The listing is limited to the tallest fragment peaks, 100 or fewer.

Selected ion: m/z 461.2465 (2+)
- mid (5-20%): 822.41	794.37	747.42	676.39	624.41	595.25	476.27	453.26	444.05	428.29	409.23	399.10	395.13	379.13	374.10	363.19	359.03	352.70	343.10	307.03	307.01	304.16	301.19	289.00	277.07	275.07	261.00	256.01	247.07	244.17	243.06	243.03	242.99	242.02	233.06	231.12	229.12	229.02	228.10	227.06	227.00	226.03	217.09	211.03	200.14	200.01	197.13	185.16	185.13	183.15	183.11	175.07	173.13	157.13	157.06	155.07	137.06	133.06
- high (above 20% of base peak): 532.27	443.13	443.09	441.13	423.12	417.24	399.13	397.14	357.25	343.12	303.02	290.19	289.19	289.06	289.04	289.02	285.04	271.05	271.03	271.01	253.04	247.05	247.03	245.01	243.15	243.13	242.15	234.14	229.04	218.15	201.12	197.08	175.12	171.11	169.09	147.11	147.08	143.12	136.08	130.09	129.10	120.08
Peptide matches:
  SSASILESK	0.90
Mods: none; Calculated monoisotopic mass: 920.4815 Da; Precursor error: -3.3 ppm; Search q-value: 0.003; Protein match: Bifunctional glutamate/proline--tRNA ligase (EPRS1, P07814); Neutral mass: 920.478 Da; Specificity: one end was not made by the enzyme; Residues the ladder does not order: S4-I5
Peak annotations: y1-H2O (129.10), y1 (147.11), y1-NH3 (130.09), y2 (234.14), a2 (147.08), y4 (476.27), b2 (175.07), y7 (747.42), b2-H2O (157.06), b3-H2O (228.10), y6 (676.39), y3 (363.19)

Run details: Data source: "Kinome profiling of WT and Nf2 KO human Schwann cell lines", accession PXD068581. Species sampled: Homo sapiens. Conditions of this sample: strain: hTERT ipn02.3 2lambda Schwann cell line; material: cultured Schwann cells; genotype: NF2 knockout; clone: NF2 knockout clone 3; medium: DMEM with 10% fetal bovine serum; extract: multiplexed kinase inhibitor bead (MIB) enrichment. The digesting enzyme was trypsin. The fragmentation method was HCD, and the measurements were made on Q Exactive HF.